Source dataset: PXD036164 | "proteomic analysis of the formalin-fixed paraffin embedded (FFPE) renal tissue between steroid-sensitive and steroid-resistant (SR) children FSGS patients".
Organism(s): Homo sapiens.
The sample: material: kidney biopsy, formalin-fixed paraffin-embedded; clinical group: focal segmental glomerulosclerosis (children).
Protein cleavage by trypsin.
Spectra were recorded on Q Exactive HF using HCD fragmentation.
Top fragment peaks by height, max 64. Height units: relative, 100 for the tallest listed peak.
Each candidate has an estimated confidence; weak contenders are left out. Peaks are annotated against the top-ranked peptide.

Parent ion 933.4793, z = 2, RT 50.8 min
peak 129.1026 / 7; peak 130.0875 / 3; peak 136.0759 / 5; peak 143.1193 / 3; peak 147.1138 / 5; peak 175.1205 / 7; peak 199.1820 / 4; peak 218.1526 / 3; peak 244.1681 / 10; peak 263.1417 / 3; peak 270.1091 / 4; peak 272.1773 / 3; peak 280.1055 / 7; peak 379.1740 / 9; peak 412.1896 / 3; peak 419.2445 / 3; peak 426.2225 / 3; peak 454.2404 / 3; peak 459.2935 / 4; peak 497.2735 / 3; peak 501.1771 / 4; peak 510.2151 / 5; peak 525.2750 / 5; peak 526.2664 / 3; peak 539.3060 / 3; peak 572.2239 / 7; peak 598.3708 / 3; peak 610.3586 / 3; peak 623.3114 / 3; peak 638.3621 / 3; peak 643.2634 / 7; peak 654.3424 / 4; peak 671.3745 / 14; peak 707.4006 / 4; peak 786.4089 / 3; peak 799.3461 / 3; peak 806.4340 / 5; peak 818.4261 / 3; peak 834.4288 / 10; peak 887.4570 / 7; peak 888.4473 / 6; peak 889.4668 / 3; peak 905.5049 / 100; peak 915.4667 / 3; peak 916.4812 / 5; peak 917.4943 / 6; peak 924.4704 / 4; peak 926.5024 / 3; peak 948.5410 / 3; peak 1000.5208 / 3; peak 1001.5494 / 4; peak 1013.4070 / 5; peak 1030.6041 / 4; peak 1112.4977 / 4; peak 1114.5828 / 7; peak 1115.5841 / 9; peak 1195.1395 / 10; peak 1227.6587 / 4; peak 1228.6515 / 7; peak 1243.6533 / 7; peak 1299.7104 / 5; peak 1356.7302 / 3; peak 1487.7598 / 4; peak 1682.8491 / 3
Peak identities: y1 +R = 175.1205, y5 = 598.3708, y11 = 1243.6533, y12 +I = 1356.7302, y13 +M = 1487.7598, b2 +[+27.9949]-HN = 280.1055, b3 +V = 379.1740, b4 +M = 510.2151, parent-H2O 2+ = 924.4704
Peptide call: [+27.9949]-HNVMISTEWAAPNVLR
Match probability: 0.40